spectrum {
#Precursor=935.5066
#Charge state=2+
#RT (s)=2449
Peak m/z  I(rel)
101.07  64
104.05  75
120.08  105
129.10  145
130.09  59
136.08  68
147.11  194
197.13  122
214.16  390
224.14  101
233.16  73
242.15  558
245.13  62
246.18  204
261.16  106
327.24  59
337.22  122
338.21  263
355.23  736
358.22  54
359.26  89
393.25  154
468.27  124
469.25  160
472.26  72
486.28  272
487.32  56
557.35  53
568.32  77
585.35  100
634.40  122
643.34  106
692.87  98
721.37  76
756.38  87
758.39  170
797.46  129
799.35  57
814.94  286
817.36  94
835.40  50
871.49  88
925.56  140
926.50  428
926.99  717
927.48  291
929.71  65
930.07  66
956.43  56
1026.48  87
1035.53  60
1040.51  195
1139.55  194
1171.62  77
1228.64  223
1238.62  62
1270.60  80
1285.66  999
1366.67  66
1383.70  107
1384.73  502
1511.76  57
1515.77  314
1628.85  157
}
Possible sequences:
1. QLLMVGGMDKYFQIVK	confident, 99%
Modifications: none
Chemical formula: C86H140N20O22S2
Calculated monoisotopic mass: 1868.9892 Da
Bond coverage: 14 of 15
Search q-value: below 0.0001
Protein: Aspartate--tRNA ligase (aspS, F0RAR2)
Position in protein: 202-217
Measured neutral mass: 1868.999 Da
Stretches of unproven order: M8-D9
Peak annotations: y1+ at 147.11, y2+ at 246.18, y3+ at 359.26, y4+ at 487.32, y5+ at 634.40, y6+ at 797.46, y7+ at 925.56, y9+ at 1171.62, y10+ at 1228.64, y11+ at 1285.66, y11++ at 643.34, y12+ at 1384.73, y12++ at 692.87, y13+ at 1515.77, y13++ at 758.39, y14+ at 1628.85, y14++ at 814.94, y15++ at 871.49, b2+ at 242.15, b3+ at 355.23, b4+ at 486.28, b5+ at 585.35, b12+ at 1383.70, b13+ at 1511.76, b13++ at 756.38, y1-H2O+ at 129.10, y1-NH3+ at 130.09, b2-H2O+ at 224.14, b3-H2O+ at 337.22, b3-NH3+ at 338.21, b4-H2O+ at 468.27, b4-NH3+ at 469.25, b5-NH3+ at 568.32, b12-NH3+ at 1366.67, a1+ at 101.07, a2+ at 214.16, a3+ at 327.24, a5+ at 557.35, p-H2O++ at 926.50, p-NH3++ at 926.99, internal-LM at 245.13, internal-LLM at 358.22, Imm-M at 104.05, Imm-F at 120.08, Imm-Y at 136.08

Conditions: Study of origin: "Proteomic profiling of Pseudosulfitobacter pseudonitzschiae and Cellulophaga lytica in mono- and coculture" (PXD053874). The study covers Cellulophaga lytica and Pseudosulfitobacter pseudonitzschiae. Enzymatic digestion was performed using trypsin. Instrument = Orbitrap Exploris 480; fragmentation = HCD.